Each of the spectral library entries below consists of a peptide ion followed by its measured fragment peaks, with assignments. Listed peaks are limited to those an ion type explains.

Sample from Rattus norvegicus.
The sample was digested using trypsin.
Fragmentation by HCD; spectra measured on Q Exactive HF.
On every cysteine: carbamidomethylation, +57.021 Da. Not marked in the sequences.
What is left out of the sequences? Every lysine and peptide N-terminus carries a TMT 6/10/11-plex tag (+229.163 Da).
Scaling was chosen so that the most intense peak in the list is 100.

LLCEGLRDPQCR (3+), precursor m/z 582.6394
{102.055, 5} = imm. E
{112.087, 7} = imm. R-NH3
{133.043, 9} = imm. C(cam)
{158.093, 5} = y1-NH3
{175.119, 19} = y1
{230.170, 17} = tag ion
{343.254, 7} = b1
{456.339, 10} = b2
{501.249, 11} = y8 2+
{536.318, 6} = b7 2+
{543.232, 4} = y4-NH3
{560.262, 100} = y4
{593.827, 61} = b8 2+
{616.370, 7} = b3
{675.294, 5} = y5
{706.379, 10} = b10 2+
{717.417, 4} = a4
{745.415, 14} = b4
{786.402, 4} = b11 2+
{802.439, 12} = b5
How sure: 99%

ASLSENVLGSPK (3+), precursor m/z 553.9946
{102.055, 16} = imm. E
{230.171, 79} = tag ion
{237.168, 21} = y2 2+
{376.276, 66} = y1
{388.240, 8} = b2
{473.330, 82} = y2
{501.324, 24} = b3
{560.362, 16} = y3
{570.346, 9} = b4-H2O
{588.358, 18} = b4
{599.370, 15} = y4-H2O
{617.383, 81} = y4
{717.397, 40} = b5
{831.442, 100} = b6
{930.511, 27} = b7
How sure: 99%

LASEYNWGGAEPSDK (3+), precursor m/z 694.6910
{102.055, 7} = imm. E
{136.076, 21} = imm. Y
{159.092, 55} = imm. W
{185.093, 7} = internal-PS
{201.087, 7} = internal-AE
{230.171, 39} = tag ion
{338.198, 28} = y4 2+
{343.254, 10} = b1
{376.276, 60} = y1
{491.302, 13} = y2
{578.335, 21} = y3
{630.367, 28} = b4
{675.389, 100} = y4
{793.431, 20} = b5
{804.438, 13} = y5
{907.473, 58} = b6
{932.495, 8} = y7
{989.511, 10} = y8
{1093.552, 6} = b7
{1207.599, 7} = b9
How sure: 99%

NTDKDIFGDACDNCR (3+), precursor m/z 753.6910
{133.042, 6} = imm. C(cam)
{175.119, 19} = y1
{230.171, 35} = tag ion
{344.212, 9} = b1
{449.193, 58} = y3
{516.791, 100} = b5 2+
{560.288, 32} = b3
{573.334, 23} = b6 2+
{646.869, 19} = b7 2+
{675.375, 9} = b8 2+
{732.892, 60} = b9 2+
{747.682, 9} = parent-H2O 3+
{748.016, 24} = parent-NH3 3+
{768.413, 10} = b10 2+
{795.291, 41} = y6
{850.392, 26} = y12 2+
{905.941, 37} = b12 2+
{958.417, 6} = y14 2+
{962.948, 8} = b13 2+
{967.338, 12} = y8
{1114.398, 18} = y9
{1227.494, 27} = y10
How sure: 99%